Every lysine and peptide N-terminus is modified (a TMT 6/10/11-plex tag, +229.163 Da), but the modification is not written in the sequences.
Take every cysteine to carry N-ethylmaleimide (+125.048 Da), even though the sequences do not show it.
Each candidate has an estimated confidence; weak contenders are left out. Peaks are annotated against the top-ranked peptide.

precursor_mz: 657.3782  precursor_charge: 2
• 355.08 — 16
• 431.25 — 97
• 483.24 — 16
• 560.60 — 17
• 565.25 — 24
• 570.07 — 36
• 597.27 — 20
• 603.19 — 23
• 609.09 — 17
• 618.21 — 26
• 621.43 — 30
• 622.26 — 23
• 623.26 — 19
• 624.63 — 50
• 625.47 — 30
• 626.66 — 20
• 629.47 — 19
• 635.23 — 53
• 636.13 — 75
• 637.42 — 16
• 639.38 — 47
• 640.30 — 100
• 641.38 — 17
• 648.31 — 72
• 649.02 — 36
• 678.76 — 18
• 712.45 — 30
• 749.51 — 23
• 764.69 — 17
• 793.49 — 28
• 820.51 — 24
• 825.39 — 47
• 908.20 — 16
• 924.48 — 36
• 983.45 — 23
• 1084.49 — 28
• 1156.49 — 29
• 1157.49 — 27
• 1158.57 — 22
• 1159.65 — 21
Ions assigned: parent-18^2+ (648.31), b5 (825.39), b6 (924.48), b4 (712.45), y7 (820.51), b3 (565.25), y8 (983.45), y6 (749.51), y8-18^2+ (483.24)
Likeliest peptide: TYAFLVNTR
Conf.: 0.99
Other contenders: none close
Modifications: only the fixed ones
Molecular formula: C58[13C]4H97N14[15N]O16
Precursor mass error: +5.8 ppm
Matched intensity: 23%
Bond coverage: 6 of 8
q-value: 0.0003
Organism: Mus musculus
Measured neutral mass: 1312.742 Da
Order taken from the database: N7-R9

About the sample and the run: Species of origin: Mus musculus. The digest was prepared with trypsin. MS instrument: LTQ Orbitrap Velos | fragmentation: CID. MS2 resolution: low (0.5 m/z tolerance).